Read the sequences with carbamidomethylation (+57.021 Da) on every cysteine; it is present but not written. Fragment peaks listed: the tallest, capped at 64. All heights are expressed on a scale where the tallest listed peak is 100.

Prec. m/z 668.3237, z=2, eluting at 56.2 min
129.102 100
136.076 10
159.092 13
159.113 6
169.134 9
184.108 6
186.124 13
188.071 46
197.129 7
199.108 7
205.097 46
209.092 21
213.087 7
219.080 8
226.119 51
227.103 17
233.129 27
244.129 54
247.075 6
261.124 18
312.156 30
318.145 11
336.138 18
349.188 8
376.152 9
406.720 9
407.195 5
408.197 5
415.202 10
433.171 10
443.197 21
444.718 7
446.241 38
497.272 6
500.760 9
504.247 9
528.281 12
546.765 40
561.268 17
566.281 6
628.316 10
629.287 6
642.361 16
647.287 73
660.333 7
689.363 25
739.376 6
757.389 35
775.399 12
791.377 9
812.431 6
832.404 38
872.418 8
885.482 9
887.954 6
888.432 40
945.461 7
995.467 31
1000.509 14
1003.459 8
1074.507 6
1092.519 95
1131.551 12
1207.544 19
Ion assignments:
y1	205.097
y2	336.138
y5	647.287
y7	832.404
y8	995.467
y9	1092.519
y9(2+)	546.765
y10	1207.544
b2	244.129
b4	504.247
b5	561.268
b6	689.363
b8	885.482
b9	1000.509
b9(2+)	500.760
b10	1131.551
b10(2+)	566.281
y9-H2O	1074.507
b2-H2O	226.119
b2-NH3	227.103
internal PV-CO	169.134
internal GK	186.124
internal PV	197.129
internal DP	213.087
internal DM-CO	219.080
internal PY-CO	233.129
internal DM	247.075
internal PY	261.124
internal PVD	312.156
internal PYG	318.145
internal YGK	349.188
internal DPY	376.152
internal DPYG	433.171
internal PVDM	443.197
internal PYGK	446.241
internal PYGKPV	642.361
Imm-Y	136.076
Imm-W	159.092
Matches:
- KDPYGKPVDMW, 99%
Modifications: none | Molecular formula: C62H90N14O17S | Intensity explained: 68% | Neutral mass: 1334.633 Da | Cleavage: one end was not made by the enzyme

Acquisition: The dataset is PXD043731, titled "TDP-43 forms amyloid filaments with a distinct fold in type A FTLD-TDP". Species of origin: Homo sapiens. Peptides were generated by digestion with chymotrypsin. The spectra come from Orbitrap Eclipse, and fragmentation was by HCD.